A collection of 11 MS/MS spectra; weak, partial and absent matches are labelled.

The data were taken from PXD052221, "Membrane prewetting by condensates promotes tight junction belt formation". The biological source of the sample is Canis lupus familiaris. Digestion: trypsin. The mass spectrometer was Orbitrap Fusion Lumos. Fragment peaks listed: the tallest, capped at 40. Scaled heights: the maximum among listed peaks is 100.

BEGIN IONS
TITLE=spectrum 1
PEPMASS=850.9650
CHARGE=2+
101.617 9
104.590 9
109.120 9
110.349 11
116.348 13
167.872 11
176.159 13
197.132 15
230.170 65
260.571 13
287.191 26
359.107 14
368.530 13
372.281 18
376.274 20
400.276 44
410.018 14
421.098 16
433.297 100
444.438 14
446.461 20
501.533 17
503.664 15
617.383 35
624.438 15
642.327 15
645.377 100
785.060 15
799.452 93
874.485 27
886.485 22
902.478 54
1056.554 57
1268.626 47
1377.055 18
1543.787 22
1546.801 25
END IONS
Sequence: (tmt)-GLTGSP(ox)GSPGPDGK(tmt)
Est. probability: 0.70
Annotated peaks:
y1	376.27
y2	433.30
y6	799.45
y7	886.49
b1	287.19
b2	400.28
b5	645.38
b8	902.48
b10	1056.55
b12	1268.63
y12-18^2+	642.33
a2	372.28
a5	617.38
a8	874.49
whole tag	230.17

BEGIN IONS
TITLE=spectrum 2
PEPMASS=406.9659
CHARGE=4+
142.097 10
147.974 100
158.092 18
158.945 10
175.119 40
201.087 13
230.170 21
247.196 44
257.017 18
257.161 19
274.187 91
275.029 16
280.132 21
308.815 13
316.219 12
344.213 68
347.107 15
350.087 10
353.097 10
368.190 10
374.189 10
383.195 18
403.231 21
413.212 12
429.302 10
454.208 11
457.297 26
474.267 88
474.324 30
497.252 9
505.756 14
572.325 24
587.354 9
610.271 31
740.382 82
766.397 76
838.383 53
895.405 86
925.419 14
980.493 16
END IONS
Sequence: (tmt)-NLDLDSIIAEVR and a calcium ion in place of two protons (+37.947 Da), position not fixed by the fragments
Est. probability: 0.90
Annotated peaks:
y1	175.12
y2	274.19
y3	403.23
y4	474.27
y5	587.35
b1	344.21
b2	457.30
b3	610.27
b5	838.38
b6	925.42
y1-17	158.09
y2-17	257.16
a1	316.22
a2	429.30
int. AE	201.09
whole tag	230.17

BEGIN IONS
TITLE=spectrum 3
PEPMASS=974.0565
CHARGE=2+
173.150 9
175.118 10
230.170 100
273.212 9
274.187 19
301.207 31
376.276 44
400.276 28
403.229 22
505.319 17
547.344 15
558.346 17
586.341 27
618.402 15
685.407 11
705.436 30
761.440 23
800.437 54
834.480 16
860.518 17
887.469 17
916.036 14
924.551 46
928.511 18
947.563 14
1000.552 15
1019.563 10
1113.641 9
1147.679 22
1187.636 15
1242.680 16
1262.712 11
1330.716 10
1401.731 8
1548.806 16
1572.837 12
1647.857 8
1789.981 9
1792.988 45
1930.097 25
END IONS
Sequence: (tmt)-QK(succ)VDSLLESLEK(tmt)
Est. probability: 0.90
Bond coverage: 10 of 11
Annotated peaks:
y1	376.28
y2	505.32
y3	618.40
y4	705.44
y5	834.48
y6	947.56
y8	1147.68
y9	1262.71
b2	586.34
b3	685.41
b4	800.44
b5	887.47
b6	1000.55
b7	1113.64
b8	1242.68
a2	558.35
whole tag	230.17

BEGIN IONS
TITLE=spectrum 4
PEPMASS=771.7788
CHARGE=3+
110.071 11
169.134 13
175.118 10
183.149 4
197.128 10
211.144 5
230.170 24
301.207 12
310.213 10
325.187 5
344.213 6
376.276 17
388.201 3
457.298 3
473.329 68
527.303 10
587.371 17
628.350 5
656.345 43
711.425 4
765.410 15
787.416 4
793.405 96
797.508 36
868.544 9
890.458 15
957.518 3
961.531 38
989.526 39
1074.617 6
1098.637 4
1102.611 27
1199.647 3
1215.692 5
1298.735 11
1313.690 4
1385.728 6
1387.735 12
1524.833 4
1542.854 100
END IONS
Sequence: (tmt)-APEEHPVLLTEAPLNPK(tmt)
Est. probability: 0.99
Bond coverage: 13 of 16
Annotated peaks:
y1	376.28
y2	473.33
y3	587.37
y5	797.51
y6	868.54
y8	1098.64
b1	301.21
b3	527.30
b4	656.35
b5	793.41
b6	890.46
b7	989.53
b8	1102.61
b9	1215.69
b5-18^2+	388.20
b10-18	1298.74
a4	628.35
a5	765.41
a7	961.53
a8	1074.62
int. PV-28	169.13
int. PL-28	183.15
int. PV	197.13
int. PL	211.14
int. PVL	310.21
int. PLN	325.19
imm H	110.07
whole tag	230.17

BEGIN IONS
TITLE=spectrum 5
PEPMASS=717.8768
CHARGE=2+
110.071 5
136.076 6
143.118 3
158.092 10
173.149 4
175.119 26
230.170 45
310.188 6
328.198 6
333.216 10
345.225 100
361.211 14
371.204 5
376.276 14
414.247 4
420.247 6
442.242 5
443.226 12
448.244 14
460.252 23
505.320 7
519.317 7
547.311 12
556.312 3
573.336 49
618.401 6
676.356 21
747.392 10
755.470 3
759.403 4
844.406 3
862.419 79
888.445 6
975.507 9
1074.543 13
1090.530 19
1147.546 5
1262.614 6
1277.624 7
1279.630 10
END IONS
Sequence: (tmt)-MSVEADIN(deam)GLR
Est. probability: 0.99
Bond coverage: 10 of 10 | Protein match: Keratin, type I cytoskeletal 14 (KRT14, P02533) | Species: Homo sapiens
Annotated peaks:
y1	175.12
y3	345.23
y4	460.25
y5	573.34
y7	759.40
y8	888.45
y10	1074.54
b1	361.21
b2	448.24
b3	547.31
b4	676.36
b5	747.39
b6	862.42
b7	975.51
b8	1090.53
b9	1147.55
y1-17	158.09
y3-17	328.20
y4-18	442.24
y4-17	443.23
y5-17	556.31
b6-18	844.41
a1	333.22
a2	420.25
a3	519.32
whole tag	230.17

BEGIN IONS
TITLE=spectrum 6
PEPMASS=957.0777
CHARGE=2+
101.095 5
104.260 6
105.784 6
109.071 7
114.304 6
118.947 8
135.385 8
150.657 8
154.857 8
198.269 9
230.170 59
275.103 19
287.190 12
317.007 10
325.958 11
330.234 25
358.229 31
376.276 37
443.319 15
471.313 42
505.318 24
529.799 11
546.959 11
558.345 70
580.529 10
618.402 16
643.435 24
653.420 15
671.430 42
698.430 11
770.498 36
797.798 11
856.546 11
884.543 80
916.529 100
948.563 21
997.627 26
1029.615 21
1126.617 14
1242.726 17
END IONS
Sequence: (tmt)-GALSIVNLPSNLEK(tmt)
Est. probability: 0.99
Bond coverage: 11 of 13
Annotated peaks:
y1	376.28
y2	505.32
y3	618.40
y6	916.53
y7	1029.62
y9	1242.73
b1	287.19
b2	358.23
b3	471.31
b4	558.35
b5	671.43
b6	770.50
b7	884.54
b8	997.63
b5-18	653.42
a2	330.23
a3	443.32
a5	643.44
a7	856.55
precursor-17^2+	948.56
whole tag	230.17

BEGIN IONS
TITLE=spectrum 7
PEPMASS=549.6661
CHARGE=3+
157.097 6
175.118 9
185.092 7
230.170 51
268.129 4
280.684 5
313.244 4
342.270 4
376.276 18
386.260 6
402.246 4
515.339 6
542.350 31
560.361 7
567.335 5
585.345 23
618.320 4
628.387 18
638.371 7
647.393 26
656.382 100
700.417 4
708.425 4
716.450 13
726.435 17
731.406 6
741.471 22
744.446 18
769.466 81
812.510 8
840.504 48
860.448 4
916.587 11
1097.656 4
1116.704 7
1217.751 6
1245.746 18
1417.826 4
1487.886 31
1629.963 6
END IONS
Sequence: (tmt)-SK(tmt)IEISELNR
Est. probability: 0.90
Bond coverage: 6 of 9 | Protein match: Keratin, type II cytoskeletal 1 (KRT1, P04264) | Species: Homo sapiens
Annotated peaks:
y1	175.12
y3	402.25
y5	618.32
y6	731.41
y7	860.45
b4	916.59
b5^2+	515.34
b6	1116.70
b7	1245.75
a7	1217.75
whole tag	230.17

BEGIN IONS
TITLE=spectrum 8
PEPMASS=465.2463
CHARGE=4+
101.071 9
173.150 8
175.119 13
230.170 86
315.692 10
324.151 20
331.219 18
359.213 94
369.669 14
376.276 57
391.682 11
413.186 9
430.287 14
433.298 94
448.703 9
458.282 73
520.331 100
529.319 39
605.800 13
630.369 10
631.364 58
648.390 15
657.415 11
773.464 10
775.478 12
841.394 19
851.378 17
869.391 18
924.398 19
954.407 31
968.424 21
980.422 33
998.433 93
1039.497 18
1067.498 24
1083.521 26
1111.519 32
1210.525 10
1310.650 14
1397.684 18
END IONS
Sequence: (tmt)-EVATNSELVQSGK(tmt) with a calcium ion in place of two protons (+37.947 Da) (unlocalised)
Est. probability: 0.90
Annotated peaks:
y1	376.28
y2	433.30
y3	520.33
y4	648.39
b1	359.21
b2	458.28
b3	529.32
b4	630.37
b7	998.43
b8	1111.52
y4-17	631.36
y4-18^2+	315.69
y9-18^2+	605.80
b7-18	980.42
a1	331.22
a2	430.29
a8	1083.52
imm Q	101.07
whole tag	230.17

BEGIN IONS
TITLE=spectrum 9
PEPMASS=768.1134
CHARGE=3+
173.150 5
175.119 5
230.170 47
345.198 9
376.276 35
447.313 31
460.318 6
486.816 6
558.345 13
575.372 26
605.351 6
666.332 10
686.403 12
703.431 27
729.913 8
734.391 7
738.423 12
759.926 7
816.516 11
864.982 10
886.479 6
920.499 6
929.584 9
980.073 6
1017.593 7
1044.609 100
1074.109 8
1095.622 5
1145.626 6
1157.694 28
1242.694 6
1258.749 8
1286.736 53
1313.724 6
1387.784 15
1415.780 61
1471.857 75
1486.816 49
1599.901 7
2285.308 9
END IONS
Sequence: (tmt)-N(deam)K(tmt)LNDLEEALQQAK(tmt)
Est. probability: 0.90
Runners-up: (tmt)-NK(tmt)LN(deam)DLEEALQQAK(tmt) 0.05
Bond coverage: 11 of 13 | Protein match: Keratin, type II cytoskeletal 2 epidermal (KRT2, P35908) | Species: Homo sapiens
Annotated peaks (top candidate):
y1	376.28
y2	447.31
y3	575.37
y4	703.43
y5	816.52
b1	345.20
b4	929.58
b5	1044.61
b6	1157.69
b7	1286.74
b8	1415.78
b9	1486.82
b10	1599.90
y3-17	558.35
y4-17	686.40
a7	1258.75
a8	1387.78
whole tag	230.17

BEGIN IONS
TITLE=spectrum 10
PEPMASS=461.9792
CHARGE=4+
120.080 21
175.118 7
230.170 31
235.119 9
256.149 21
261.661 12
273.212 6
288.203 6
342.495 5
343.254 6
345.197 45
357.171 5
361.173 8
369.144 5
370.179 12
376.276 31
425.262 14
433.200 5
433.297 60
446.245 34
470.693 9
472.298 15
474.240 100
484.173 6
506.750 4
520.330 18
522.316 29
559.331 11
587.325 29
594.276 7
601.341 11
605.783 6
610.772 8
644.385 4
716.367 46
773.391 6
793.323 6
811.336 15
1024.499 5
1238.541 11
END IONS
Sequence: (tmt)-DELADEIANSSGK(tmt) with a calcium ion in place of two protons (+37.947 Da); the site is not settled
Est. probability: 0.90
Protein match: Myosin-9 (MYH9, Q258K2) | Species: Canis lupus
Annotated peaks:
y1	376.28
y2	433.30
y3	520.33
y9^2+	594.28
b1	345.20
b2	474.24
b3	587.33
b5	773.39
b9	1238.54
a2	446.25
a3	559.33
whole tag	230.17

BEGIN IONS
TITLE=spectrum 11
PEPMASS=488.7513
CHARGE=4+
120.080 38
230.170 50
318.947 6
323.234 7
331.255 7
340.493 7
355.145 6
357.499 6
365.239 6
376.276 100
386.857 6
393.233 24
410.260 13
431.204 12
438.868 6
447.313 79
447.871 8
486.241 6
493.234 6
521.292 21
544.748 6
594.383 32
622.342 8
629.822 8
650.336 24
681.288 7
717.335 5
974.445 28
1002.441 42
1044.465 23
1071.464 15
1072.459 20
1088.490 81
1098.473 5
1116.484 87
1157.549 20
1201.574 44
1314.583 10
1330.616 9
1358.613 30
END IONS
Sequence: (tmt)-YQEVTNNLEFAK(tmt) with a calcium ion in place of two protons (+37.947 Da) (unlocalised)
Est. probability: 0.90
Protein match: Cell cycle associated protein 1 (CAPRIN1, A0A8C0T1B5) | Species: Canis lupus
Annotated peaks:
y1	376.28
y2	447.31
y3	594.38
b1	393.23
b2	521.29
b6	1002.44
b7	1116.48
b9	1358.61
b7-18	1098.47
a1	365.24
a6	974.45
a7	1088.49
a9	1330.62
imm F	120.08
whole tag	230.17